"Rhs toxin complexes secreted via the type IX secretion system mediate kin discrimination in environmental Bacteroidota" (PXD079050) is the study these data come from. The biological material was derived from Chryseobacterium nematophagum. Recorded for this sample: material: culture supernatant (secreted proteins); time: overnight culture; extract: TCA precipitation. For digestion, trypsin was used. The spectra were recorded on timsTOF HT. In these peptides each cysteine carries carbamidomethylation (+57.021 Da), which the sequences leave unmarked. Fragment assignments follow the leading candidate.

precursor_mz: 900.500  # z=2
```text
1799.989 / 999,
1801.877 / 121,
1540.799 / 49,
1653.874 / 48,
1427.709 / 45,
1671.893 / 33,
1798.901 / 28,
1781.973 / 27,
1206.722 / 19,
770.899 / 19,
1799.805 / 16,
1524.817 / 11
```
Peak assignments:
770.899,b14 2+
1206.722,y11
1427.709,b13
1524.817,y14
1540.799,b14
1653.874,b15
1671.893,y15
1799.989,precursor
Call: KFGTCPITTGNLHILK, 0.90
Bond coverage: 6 of 15
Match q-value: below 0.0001
Residues the ladder does not order: G3-C5, P6-H13